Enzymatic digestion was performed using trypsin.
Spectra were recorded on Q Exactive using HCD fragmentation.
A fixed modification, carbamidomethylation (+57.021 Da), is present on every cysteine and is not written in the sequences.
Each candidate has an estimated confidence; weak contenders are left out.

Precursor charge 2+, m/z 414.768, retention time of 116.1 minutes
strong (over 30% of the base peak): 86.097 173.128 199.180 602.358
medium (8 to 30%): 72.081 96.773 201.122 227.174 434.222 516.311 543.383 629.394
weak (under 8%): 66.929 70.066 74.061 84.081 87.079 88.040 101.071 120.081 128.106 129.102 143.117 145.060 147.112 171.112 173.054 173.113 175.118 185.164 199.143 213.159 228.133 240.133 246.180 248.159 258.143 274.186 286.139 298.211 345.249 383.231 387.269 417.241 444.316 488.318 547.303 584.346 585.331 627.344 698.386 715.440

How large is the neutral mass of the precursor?
827.521 Da, i.e. (m/z − 1.00728) × 2.

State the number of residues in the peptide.
The peptide is 7 residues long.

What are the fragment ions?
mz,ion
175.118,y(1) +R
274.186,y(2) +V
387.269,y(3) +L
488.318,y(4) +T
602.358,y(5) +N
715.440,y(6) +L
227.174,b(2) +LL
584.346,y(5)-H2O
585.331,y(5)-NH3
199.180,a(2)
185.164,internal LV-CO
213.159,internal LV
228.133,internal LN
72.081,Imm-V
74.061,Imm-T
86.097,Imm-L/I

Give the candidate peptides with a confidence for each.
LLNTLVR
Confidence: 0.99

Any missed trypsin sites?
Zero.

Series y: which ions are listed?
y1, y2, y3, y4, y5 and y6.